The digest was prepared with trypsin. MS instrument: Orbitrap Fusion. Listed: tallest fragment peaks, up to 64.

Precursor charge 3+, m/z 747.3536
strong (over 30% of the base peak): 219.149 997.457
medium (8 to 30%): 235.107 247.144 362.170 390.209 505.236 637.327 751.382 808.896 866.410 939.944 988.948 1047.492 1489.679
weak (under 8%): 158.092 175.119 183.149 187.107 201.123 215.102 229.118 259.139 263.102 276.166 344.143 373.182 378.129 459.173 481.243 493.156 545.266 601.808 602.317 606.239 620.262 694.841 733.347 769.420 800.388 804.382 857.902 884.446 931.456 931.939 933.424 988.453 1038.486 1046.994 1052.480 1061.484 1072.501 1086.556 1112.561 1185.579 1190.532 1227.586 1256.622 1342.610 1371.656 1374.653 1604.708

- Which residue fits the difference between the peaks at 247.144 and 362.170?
  A difference of 115.026 is observed; it matches aspartate (D), residue mass 115.027.

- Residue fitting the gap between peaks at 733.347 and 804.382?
  Gap 71.035: alanine (A), residue mass 71.037.

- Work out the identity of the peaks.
  175.119 y1; 276.166 y2; 390.209 y3; 505.236 y4; 620.262 y5; 733.347 y6; 804.382 y7; 933.424 y8; 545.266 y9++; 601.808 y10++; 637.327 y11++; 694.841 y12++; 751.382 y13++; 808.896 y14++; 866.410 y15++; 939.944 y16++; 997.457 y17++; 1046.994 y18++; 247.144 b2; 362.170 b3; 158.092 y1-NH3; 259.139 y2-NH3; 373.182 y3-NH3; 1072.501 y9-NH3; 1185.579 y10-NH3; 1256.622 y11-NH3; 1371.656 y12-NH3; 800.388 y14-NH3++; 857.902 y15-NH3++; 988.453 y17-H2O++; 988.948 y17-NH3++; 1038.486 y18-NH3++; 219.149 a2; 187.107 internal VD-CO; 201.123 internal DL-CO; 215.102 internal VD; 229.118 internal DL; 235.107 internal DF-CO; 263.102 internal DF; 344.143 internal DDL; 378.129 internal DFD; 459.173 internal DDLD; 493.156 internal DFDD; 1047.492 y18++ iso1

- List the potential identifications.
  FVDFDDLDALREAIDDNTR
Confidence: almost certain, 99%

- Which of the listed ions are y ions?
  y1, y2, y3, y4, y5, y6, y7, y8, y9, y10, y11, y12, y13, y14, y15, y16, y17 and y18.